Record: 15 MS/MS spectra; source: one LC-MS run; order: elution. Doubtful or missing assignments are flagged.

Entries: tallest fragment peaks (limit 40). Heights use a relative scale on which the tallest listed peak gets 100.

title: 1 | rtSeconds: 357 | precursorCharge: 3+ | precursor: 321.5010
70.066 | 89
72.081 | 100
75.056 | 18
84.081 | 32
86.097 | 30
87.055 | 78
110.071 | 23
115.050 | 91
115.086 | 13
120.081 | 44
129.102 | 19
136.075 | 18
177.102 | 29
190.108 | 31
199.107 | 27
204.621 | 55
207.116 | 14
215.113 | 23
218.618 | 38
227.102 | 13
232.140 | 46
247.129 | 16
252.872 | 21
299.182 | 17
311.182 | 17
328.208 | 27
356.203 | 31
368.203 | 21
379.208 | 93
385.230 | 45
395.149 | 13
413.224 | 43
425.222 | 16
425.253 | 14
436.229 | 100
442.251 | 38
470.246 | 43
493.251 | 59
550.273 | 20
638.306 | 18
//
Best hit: GGR[+28.0313]GGLM[+15.9949]DR
P(correct): 0.75
Observed mass: 961.481 Da
Fragment assignments:
mz,ion
86.097,imm. L/I
87.055,a2
115.050,b2
207.116,b5++
299.182,b3
328.208,a4
356.203,b4
385.230,a5
413.224,b5

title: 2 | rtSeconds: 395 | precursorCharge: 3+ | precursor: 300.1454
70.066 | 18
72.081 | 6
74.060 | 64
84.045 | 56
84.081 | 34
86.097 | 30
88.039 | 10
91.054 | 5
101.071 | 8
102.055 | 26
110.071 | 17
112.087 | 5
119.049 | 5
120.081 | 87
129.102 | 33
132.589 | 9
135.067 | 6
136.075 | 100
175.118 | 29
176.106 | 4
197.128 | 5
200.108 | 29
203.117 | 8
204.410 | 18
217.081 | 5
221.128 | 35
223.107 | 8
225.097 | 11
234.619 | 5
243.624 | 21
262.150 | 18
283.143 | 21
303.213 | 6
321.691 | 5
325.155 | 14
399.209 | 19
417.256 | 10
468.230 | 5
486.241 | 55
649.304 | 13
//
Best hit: TFYSHSR isolated at M+1
P(correct): 0.99
Explained intensity: 61%
Observed mass: 897.414 Da (M+1 peak)
Fragment assignments:
mz,ion
74.060,a1
110.071,imm. H
112.087,imm. R-NH3
120.081,imm. F
136.075,imm. Y
175.118,y1
200.108,y3++
221.128,a2
225.097,int. SH
234.619,y4-H2O++
243.624,y4++
262.150,y2
325.155,y5++
399.209,y3
468.230,y4-H2O
486.241,y4
649.304,y5

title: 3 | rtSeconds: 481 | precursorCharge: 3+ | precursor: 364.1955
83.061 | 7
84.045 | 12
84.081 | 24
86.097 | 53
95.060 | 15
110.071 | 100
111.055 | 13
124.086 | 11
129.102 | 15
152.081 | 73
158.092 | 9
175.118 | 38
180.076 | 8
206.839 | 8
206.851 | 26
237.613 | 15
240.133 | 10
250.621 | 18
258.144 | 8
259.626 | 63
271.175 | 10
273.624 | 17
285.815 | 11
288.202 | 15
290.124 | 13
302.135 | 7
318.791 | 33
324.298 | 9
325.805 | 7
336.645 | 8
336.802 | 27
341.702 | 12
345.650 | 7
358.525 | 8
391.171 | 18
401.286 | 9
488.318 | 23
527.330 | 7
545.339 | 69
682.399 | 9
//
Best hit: [+42.0106]-HQTHGSLLR
P(correct): 0.90
Explained intensity: 63%
Observed mass: 1089.565 Da
Fragment assignments:
mz,ion
84.045,imm. Q-NH3
86.097,imm. L/I
110.071,imm. H
152.081,a1
158.092,y1-NH3
175.118,y1
180.076,b1
240.133,int. GSL-H2O
258.144,int. GSL
271.175,y2-NH3
273.624,b4++
288.202,y2
290.124,b2-H2O
302.135,b5++
336.645,b6-H2O++
341.702,y6++
345.650,b6++
391.171,b3-H2O
401.286,y3
488.318,y4
527.330,y5-H2O
545.339,y5
682.399,y6

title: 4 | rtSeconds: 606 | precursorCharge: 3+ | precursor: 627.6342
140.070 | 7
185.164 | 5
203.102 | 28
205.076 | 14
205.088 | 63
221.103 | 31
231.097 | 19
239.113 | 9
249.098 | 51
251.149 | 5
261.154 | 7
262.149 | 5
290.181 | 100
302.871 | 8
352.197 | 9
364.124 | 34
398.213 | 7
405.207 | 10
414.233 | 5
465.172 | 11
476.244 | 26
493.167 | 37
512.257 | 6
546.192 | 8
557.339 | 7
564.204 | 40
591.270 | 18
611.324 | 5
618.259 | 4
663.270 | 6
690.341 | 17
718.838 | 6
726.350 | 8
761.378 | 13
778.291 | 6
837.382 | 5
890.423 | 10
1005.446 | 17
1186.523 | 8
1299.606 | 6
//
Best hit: TEITHLGTC[+71.0371]QDVNHNK
P(correct): 0.70
Observed mass: 1879.881 Da
Fragment assignments:
mz,ion
203.102,a2
231.097,b2
261.154,y2
398.213,y3
512.257,y4
611.324,y5
718.838,y12++
726.350,y6
837.382,y7-NH3
890.423,y15++
1186.523,y10
1299.606,y11

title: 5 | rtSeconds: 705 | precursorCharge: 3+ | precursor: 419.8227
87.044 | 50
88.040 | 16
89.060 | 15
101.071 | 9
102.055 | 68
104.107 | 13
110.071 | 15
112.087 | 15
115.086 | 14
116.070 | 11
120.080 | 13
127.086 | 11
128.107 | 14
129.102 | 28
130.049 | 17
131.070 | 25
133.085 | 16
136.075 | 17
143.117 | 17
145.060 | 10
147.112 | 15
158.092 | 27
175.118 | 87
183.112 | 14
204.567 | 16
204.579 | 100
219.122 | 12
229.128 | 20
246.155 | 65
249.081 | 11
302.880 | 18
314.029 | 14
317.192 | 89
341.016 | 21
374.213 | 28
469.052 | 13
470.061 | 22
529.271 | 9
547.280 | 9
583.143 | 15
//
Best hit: DGNELEETAAR plus an iron(III) ion in place of three protons (+52.911 Da), site not determined
P(correct): 0.90
Observed mass: 1256.446 Da
Fragment assignments:
mz,ion
102.055,imm. E
112.087,imm. R-NH3
158.092,y1-NH3
175.118,y1
229.128,y2-NH3
246.155,y2
317.192,y3
469.052,b4
529.271,y5-H2O
547.280,y5

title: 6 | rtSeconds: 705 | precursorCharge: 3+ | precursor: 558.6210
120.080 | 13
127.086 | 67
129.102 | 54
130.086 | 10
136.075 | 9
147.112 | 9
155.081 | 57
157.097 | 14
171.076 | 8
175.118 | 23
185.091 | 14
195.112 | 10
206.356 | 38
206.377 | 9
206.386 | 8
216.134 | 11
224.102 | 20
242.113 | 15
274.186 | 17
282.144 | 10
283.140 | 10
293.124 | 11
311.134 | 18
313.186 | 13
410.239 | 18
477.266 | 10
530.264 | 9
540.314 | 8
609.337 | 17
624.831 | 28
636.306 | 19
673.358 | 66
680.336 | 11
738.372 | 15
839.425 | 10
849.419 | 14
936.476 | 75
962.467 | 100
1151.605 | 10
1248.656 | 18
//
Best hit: [+26.0157]-AGSSPPSKPTEYVTAR
P(correct): 0.80
Observed mass: 1672.841 Da
Fragment assignments:
mz,ion
127.086,a2
136.075,imm. Y
155.081,b2
157.097,int. SP-CO
175.118,y1
185.091,int. SP
195.112,int. PP
216.134,int. SK
224.102,b3-H2O
242.113,b3
282.144,int. SPP
311.134,b4-H2O
313.186,int. PSK
410.239,int. PPSK
609.337,y5
624.831,y11++
673.358,y12++
738.372,b8
839.425,y7
936.476,b10
1151.605,y10
1248.656,y11

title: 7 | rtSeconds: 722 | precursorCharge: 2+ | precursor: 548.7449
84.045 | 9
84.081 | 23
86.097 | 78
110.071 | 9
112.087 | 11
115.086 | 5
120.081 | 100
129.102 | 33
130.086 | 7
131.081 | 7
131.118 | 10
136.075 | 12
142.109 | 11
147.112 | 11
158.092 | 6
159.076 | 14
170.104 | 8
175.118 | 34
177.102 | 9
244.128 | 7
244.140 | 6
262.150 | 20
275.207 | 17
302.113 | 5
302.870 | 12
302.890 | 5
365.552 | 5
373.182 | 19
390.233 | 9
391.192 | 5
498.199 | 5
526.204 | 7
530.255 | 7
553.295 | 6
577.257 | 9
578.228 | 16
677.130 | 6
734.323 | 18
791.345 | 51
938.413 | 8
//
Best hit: TGFGGVNC[+71.0371]DR
P(correct): 0.70
Observed mass: 1095.475 Da
Fragment assignments:
mz,ion
112.087,imm. R-NH3
120.081,imm. F
131.081,a2
158.092,y1-NH3
159.076,b2
175.118,y1
578.228,y4
734.323,y6
791.345,y7
938.413,y8

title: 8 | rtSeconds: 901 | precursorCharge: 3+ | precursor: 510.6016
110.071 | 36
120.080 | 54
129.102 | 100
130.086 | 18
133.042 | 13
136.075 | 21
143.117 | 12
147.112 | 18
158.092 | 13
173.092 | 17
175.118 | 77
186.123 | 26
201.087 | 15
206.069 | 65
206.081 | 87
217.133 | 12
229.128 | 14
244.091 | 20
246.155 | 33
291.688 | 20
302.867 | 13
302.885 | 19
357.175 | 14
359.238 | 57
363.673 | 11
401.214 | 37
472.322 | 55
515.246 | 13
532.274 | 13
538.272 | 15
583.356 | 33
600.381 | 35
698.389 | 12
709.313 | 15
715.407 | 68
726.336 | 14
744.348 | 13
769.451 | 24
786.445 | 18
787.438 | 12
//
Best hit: GKAEQ[+0.9840]QTADQLLAR
P(correct): 0.90
Other candidates: GKAEQQ[+0.9840]TADQLLAR - 0.05
The peaks do not settle the modification site.
Explained intensity: 52%
Observed mass: 1528.783 Da
Fragment assignments (best match):
mz,ion
120.080,b3-H2O++
158.092,y1-NH3
173.092,int. TA
175.118,y1
186.123,b2
201.087,int. AE
229.128,y2-NH3
244.091,int. DQ
246.155,y2
357.175,int. DQL
359.238,y3
363.673,b7-H2O++
472.322,y4
515.246,b5
583.356,y5-NH3
600.381,y5
715.407,y6
726.336,b7-H2O
744.348,b7
786.445,y7

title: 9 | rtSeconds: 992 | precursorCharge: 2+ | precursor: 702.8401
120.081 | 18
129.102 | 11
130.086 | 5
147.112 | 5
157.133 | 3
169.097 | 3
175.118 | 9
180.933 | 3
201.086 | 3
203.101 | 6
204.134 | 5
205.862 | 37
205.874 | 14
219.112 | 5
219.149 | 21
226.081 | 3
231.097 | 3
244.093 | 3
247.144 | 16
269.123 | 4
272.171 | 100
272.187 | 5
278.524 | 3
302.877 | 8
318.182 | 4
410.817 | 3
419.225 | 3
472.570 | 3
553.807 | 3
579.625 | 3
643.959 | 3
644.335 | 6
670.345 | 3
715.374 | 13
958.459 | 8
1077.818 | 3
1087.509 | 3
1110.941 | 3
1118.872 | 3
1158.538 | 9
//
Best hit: VFAENQ[+0.9840]AGLSDPR
P(correct): 0.55
Other candidates: VFAEN[+0.9840]QAGLSDPR - 0.40
The peaks do not settle the modification site.
Observed mass: 1403.666 Da
Fragment assignments (best match):
mz,ion
120.081,imm. F
175.118,y1
201.086,int. AE
219.112,int. FA
219.149,a2
226.081,int. EN-H2O
244.093,int. EN
247.144,b2
272.171,y2
318.182,b3
644.335,y6
715.374,y7
958.459,y9
1087.509,y10
1158.538,y11

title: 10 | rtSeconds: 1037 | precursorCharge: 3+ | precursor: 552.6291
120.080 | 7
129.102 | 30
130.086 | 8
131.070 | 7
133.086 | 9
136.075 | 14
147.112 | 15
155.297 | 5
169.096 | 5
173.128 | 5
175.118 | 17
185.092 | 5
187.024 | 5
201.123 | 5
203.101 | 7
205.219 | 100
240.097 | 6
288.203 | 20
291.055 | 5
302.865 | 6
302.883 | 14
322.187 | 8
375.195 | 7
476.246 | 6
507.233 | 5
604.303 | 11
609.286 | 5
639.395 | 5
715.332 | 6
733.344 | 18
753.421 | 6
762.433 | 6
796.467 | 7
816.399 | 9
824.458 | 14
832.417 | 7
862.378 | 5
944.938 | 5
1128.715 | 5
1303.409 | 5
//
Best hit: VREPAISAVEQTAQ[+0.9840]R
P(correct): 0.95
Explained intensity: 24%
Observed mass: 1654.865 Da
Fragment assignments:
mz,ion
120.080,b2-NH3++
175.118,y1
375.195,y3
476.246,y4
604.303,y5
715.332,y6-H2O
733.344,y6
753.421,b7
796.467,a8
824.458,b8
832.417,y7

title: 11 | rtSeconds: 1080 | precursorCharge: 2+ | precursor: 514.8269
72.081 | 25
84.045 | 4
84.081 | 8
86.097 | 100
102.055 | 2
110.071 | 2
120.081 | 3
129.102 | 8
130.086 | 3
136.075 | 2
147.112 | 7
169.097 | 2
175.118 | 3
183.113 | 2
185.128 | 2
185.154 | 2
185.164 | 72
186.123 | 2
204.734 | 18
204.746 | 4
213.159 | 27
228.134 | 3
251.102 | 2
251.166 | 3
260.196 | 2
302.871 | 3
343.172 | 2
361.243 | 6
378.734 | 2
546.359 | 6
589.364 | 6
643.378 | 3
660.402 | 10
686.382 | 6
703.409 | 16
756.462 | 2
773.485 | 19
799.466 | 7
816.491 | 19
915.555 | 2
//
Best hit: LVINGK[+43.0058]TLK
P(correct): 0.90
Explained intensity: 76%
Observed mass: 1027.639 Da
Fragment assignments:
mz,ion
72.081,imm. V
84.081,imm. K-NH3
86.097,imm. L/I
129.102,y1-H2O
130.086,y1-NH3
147.112,y1
185.164,a2
213.159,b2
228.134,int. IN
260.196,y2
343.172,int. NGK[+43.0058]
361.243,y3
589.364,y5
686.382,y6-NH3
703.409,y6
799.466,y7-NH3
816.491,y7
915.555,y8

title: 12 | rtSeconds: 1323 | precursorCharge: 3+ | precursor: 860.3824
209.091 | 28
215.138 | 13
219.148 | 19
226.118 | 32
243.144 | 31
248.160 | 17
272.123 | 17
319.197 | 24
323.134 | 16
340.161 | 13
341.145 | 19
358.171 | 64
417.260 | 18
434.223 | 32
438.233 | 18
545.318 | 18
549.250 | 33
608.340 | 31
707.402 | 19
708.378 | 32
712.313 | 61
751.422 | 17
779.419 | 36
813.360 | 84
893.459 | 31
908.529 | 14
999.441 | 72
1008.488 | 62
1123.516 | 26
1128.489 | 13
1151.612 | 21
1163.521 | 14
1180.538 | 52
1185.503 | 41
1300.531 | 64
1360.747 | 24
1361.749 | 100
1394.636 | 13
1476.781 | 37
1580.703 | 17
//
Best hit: [+43.0058]-VFKQYANDNGVDGEWTYDDATK
P(correct): 0.35
Other candidates: VFK[+43.0058]QYANDNGVDGEWTYDDATK - 0.15
The peaks do not settle the modification site.
Observed mass: 2578.125 Da
Fragment assignments (best match):
mz,ion
248.160,y2
272.123,int. GVD
319.197,y3
434.223,y4
549.250,y5
712.313,y6
813.360,y7
999.441,y8
1123.516,b9
1128.489,y9
1163.521,b10-NH3
1180.538,b10
1185.503,y10
1300.531,y11
1394.636,b12
1580.703,b14

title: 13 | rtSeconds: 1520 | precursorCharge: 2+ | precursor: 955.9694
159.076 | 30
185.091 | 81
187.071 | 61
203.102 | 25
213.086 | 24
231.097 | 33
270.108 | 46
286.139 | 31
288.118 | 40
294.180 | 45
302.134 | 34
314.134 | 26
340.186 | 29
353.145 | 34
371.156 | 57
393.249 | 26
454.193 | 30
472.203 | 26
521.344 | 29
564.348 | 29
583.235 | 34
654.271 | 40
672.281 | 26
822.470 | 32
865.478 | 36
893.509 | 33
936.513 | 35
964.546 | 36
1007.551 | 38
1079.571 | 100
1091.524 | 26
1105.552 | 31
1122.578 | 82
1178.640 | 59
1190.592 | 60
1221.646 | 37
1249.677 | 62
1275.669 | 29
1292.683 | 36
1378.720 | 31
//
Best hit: GETTTEAVDAATAEK[+43.0058]VFK
P(correct): 0.85
Explained intensity: 57%
Observed mass: 1909.924 Da
Fragment assignments:
mz,ion
159.076,a2
185.091,int. TT-H2O
187.071,b2
203.102,int. TT
213.086,int. ET-H2O
231.097,int. ET
270.108,b3-H2O
286.139,int. AVD
288.118,b3
294.180,y2
302.134,int. TEA
371.156,b4-H2O
393.249,y3
472.203,b5-H2O
564.348,y4
672.281,b7-H2O
865.478,y7
936.513,y8
1007.551,y9
1105.552,y10-NH3
1122.578,y10
1221.646,y11
1292.683,y12

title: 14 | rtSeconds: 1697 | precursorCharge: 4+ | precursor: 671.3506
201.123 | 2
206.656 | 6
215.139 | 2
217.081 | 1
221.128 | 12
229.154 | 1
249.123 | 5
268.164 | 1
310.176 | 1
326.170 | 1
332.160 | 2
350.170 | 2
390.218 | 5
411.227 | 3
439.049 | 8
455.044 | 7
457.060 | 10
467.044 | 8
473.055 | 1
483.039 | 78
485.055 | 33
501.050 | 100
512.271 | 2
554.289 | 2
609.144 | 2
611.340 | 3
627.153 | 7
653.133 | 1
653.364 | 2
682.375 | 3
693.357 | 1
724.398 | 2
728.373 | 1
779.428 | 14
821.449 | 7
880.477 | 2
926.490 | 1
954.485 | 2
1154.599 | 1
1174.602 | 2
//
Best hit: TFTVTEK[+42.0106]PEVIDASELTPAVTTYK
P(correct): 0.30
Observed mass: 2681.373 Da
Fragment assignments:
mz,ion
221.128,a2
249.123,b2
310.176,y2
332.160,b3-H2O
350.170,b3
390.218,y7++
411.227,y3
512.271,y4
611.340,y5
682.375,y6
728.373,b13-H2O++
779.428,y7
880.477,y8
1174.602,b10

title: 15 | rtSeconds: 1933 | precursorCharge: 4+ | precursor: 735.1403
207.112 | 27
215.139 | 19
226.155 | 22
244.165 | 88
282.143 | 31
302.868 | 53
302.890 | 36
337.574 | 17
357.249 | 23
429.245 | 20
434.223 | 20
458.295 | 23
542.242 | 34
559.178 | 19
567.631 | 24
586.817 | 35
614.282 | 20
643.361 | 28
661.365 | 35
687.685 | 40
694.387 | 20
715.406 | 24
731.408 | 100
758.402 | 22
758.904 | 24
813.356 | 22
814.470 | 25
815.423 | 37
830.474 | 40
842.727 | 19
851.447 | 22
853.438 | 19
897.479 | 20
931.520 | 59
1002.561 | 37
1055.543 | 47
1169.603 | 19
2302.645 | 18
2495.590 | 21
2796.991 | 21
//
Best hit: FSPPSPPGKPVVTDITENAATVSWTLPK isolated at M+1
P(correct): 0.90
Explained intensity: 37%
Observed mass: 2936.532 Da (M+1 peak)
Fragment assignments:
mz,ion
207.112,a2
226.155,y2-H2O
244.165,y2
282.143,int. SPP
357.249,y3
458.295,y4
731.408,y6
830.474,y7
931.520,y8
1002.561,y9

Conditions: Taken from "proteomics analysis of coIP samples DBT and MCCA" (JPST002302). The sample comes from Mus musculus. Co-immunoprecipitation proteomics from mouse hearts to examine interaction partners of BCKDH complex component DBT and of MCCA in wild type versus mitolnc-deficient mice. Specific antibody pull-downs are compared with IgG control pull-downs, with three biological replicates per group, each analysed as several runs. The sample: genotype: wild type; treatment: IgG control pull-down. Protease: trypsin. Acquisition: HCD on Q Exactive.